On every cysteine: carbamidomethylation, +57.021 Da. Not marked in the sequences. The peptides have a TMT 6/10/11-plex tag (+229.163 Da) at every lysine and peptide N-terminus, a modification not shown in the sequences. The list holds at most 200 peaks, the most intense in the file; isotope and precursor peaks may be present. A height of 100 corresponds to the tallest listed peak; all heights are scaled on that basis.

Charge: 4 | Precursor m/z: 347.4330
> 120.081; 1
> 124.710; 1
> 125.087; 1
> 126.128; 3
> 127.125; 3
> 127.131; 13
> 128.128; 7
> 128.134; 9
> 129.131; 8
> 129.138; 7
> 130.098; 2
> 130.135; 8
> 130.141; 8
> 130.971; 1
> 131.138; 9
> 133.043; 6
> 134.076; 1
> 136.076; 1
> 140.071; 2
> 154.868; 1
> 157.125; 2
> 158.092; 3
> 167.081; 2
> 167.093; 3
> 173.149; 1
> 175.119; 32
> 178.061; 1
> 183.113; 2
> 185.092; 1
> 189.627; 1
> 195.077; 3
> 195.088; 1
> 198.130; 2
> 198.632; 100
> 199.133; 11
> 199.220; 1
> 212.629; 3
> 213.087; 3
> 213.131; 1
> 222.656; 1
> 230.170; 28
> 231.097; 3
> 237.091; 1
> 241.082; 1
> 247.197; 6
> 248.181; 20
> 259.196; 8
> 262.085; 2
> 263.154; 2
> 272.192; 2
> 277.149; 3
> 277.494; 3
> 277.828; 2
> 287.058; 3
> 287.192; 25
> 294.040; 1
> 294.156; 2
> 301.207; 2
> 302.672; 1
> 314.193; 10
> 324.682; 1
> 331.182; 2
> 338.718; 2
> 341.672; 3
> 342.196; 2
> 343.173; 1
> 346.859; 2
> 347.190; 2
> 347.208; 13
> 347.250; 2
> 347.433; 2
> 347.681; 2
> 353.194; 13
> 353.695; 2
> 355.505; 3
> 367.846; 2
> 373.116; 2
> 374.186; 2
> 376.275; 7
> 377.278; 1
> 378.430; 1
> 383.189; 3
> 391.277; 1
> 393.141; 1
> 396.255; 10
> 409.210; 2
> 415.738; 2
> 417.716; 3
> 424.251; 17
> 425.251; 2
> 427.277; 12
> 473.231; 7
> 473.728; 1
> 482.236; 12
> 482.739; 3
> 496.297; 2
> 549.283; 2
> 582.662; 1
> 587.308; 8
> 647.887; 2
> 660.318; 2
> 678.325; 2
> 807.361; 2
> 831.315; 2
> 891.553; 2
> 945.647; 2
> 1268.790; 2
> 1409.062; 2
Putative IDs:
- GHEETCIRR: almost certain, 99%
Calculated mass: 1385.7037 Da
Mass error: -0.6 ppm
Matched intensity: 54%
Protein: Cerebellar degeneration-related protein 2 (CDR2, Q01850)
Residues: 326-334
Organism: Homo sapiens
Observed mass: 1385.703 Da
Order not shown by the fragments: I7-R8
Ions assigned:
* 126.13 = reporter
* 127.13 = reporter
* 127.13 = reporter
* 128.13 = reporter
* 128.13 = reporter
* 129.13 = reporter
* 129.14 = reporter
* 130.14 = reporter
* 130.14 = reporter
* 131.14 = reporter
* 133.04 = C(cam) immonium
* 158.09 = y_1-17
* 175.12 = y_1
* 212.63 = b_2^2
* 213.09 = int(ET-18)
* 213.13 = b_2^2 13C
* 222.66 = y_3^2
* 230.17 = cleaved tag
* 231.10 = int(ET)
* 259.20 = a_1
* 262.09 = int(TC)
* 277.15 = b_3^2
* 287.19 = b_1
* 294.16 = y_4-17^2
* 302.67 = y_4^2
* 314.19 = y_2-17
* 341.67 = b_4^2
* 343.17 = parent-17^4
* 347.43 = parent^4
* 347.68 = parent^4 13C
* 353.19 = y_5^2
* 353.70 = y_5^2 13C
* 383.19 = b_5-18^2
* 396.26 = a_2
* 417.72 = y_6^2
* 424.25 = b_2
* 425.25 = b_2 13C
* 427.28 = y_3-17
* 473.23 = y_7-18^2
* 482.24 = y_7^2
* 482.74 = y_7^2 13C
* 587.31 = y_4-17

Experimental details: Sample origin: Homo sapiens. Sample conditions: material: lung tissue; clinical group: never-smoker lung adenocarcinoma without EGFR or ALK alteration; extract: tryptic peptides, high-pH reversed-phase fraction, global proteome; fraction: 10. Enzyme used for proteolysis: trypsin. MS instrument: Q Exactive | fragmentation: HCD.